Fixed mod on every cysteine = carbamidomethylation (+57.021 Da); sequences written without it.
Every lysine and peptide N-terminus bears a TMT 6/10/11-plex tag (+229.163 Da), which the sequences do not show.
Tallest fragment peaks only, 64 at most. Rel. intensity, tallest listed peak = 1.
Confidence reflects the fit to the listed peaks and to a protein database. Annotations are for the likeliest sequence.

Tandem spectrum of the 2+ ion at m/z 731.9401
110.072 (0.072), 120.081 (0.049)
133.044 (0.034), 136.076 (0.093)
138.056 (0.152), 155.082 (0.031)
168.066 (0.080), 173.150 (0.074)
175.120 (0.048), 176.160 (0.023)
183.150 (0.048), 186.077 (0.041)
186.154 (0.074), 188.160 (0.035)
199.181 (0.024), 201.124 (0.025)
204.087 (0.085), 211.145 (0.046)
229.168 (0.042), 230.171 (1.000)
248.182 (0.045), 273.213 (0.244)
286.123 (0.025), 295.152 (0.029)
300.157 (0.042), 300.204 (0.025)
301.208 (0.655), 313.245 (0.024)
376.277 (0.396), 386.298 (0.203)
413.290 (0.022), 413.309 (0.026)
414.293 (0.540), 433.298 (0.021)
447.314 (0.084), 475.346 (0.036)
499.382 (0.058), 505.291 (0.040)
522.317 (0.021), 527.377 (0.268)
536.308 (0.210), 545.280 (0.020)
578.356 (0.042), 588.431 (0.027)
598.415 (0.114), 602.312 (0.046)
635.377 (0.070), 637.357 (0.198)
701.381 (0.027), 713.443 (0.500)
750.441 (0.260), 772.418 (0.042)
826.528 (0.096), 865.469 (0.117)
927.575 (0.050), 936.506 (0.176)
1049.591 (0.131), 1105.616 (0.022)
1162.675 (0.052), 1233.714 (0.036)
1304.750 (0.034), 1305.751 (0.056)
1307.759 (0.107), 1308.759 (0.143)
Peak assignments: y1+ +K = 376.277, y2+ +C = 536.308, y3+ +T = 637.357, y4+ +L = 750.441, y5+ +N(+0.98) = 865.469, y6+ +A = 936.506, y7+ +I = 1049.591, y8+ +I = 1162.675, b1+ +A = 301.208, b2+ +I = 414.293, b3+ +I = 527.377, b4+ +A = 598.415, b5+ +N(+0.98) = 713.443, b6+ +L = 826.528, b7+ +T = 927.575, a1+ = 273.213, a2+ = 386.298, a3+ = 499.382, int(IAN(+0.98)) = 300.157, imm C(cam) = 133.044, whole tag = 230.171
Possible peptides:
#1 AIIAN(+0.98)LTCK (0.99)
Elemental formula: C59[13C]8H117N13[15N]2O18S; Error: +1.8 ppm; Backbone bonds with an ion: 8 of 8; From protein: Autotaxin (Enpp2, Q9R1E6); Protein's organism: Mus musculus

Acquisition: The sample under study is from Mus musculus. Conditions of this sample: strain: C57BL/6J; material: pancreatic islets.